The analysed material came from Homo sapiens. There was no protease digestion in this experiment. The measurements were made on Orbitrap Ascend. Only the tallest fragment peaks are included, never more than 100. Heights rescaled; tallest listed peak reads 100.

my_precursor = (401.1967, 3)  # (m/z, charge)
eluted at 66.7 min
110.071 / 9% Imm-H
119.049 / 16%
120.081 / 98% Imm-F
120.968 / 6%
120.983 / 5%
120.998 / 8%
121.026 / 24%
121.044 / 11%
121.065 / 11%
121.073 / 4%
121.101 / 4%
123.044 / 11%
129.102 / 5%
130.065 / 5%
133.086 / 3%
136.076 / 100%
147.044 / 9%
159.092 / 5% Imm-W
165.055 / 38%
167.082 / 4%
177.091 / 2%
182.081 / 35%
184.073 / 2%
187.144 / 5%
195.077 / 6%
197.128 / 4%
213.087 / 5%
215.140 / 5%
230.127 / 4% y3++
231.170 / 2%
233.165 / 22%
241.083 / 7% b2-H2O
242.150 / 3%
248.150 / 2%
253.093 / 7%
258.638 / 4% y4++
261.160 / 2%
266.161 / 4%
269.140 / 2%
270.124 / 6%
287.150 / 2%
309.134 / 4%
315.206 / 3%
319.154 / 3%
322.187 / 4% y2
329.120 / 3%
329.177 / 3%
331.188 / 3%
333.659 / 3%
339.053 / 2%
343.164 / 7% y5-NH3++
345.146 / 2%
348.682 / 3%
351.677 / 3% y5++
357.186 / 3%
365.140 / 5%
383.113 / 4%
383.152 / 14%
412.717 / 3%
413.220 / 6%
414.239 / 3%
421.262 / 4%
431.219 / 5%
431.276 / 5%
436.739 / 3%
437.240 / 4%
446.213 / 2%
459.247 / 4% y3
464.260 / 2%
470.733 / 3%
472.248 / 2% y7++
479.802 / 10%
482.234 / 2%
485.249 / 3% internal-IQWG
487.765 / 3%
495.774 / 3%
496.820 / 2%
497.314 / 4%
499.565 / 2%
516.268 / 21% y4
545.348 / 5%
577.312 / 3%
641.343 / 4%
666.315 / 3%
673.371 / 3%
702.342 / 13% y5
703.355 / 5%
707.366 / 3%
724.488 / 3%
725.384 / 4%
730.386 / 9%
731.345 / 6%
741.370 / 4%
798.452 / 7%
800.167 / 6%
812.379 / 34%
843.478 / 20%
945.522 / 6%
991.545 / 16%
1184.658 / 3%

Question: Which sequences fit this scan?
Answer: EEIQWGHRF
Confidence: 99%
Lower-ranked matches: none found

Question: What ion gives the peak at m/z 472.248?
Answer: At m/z 472.248 the ion is y7++, which denotes the last 7 residues (IQWGHRF), charge 2+.

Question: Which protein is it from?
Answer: ATP-sensitive inward rectifier potassium channel 8 (KCNJ8, Q15842), residues 316 to 324.